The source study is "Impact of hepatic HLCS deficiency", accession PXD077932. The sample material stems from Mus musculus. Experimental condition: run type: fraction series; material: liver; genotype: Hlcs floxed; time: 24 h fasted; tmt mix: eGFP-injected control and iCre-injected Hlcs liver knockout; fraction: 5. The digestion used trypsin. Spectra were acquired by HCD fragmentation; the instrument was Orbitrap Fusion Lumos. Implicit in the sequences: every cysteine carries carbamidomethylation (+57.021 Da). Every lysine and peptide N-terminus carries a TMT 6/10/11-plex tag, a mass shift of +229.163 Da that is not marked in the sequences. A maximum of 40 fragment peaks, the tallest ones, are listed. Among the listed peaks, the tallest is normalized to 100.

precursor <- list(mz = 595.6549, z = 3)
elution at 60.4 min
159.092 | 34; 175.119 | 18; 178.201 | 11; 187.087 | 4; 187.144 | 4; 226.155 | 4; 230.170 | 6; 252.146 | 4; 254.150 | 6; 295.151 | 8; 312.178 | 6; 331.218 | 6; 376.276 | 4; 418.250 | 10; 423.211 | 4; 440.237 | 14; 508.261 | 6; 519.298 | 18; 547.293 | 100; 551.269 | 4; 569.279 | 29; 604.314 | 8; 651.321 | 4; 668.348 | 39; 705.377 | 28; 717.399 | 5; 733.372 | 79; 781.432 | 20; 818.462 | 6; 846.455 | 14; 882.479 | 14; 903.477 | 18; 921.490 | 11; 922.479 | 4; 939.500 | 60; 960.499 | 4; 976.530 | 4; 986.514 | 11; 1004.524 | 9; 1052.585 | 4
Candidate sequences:
#1 TSEWIGTIVEQHR (prob. 0.50)
#2 TSEWIGTLVEQHR (prob. 0.50)
Mass alone cannot separate the I and L versions.
Fragment annotation under the best match: [(159.09, "imm(W)"), (175.12, "y1"), (230.17, "tag ion"), (295.15, "y2-NH3"), (312.18, "y2"), (331.22, "b1"), (418.25, "b2"), (423.21, "y3-NH3"), (440.24, "y3"), (519.30, "a3"), (547.29, "b3"), (551.27, "y4-H2O"), (569.28, "y4"), (651.32, "y5-NH3"), (668.35, "y5"), (705.38, "a4"), (733.37, "b4"), (781.43, "y6"), (818.46, "a5"), (846.46, "b5"), (882.48, "y7"), (903.48, "b6"), (921.49, "y8-H2O"), (922.48, "y8-NH3"), (939.50, "y8"), (976.53, "a7"), (986.51, "b7-H2O"), (1004.52, "b7"), (1052.59, "y9")]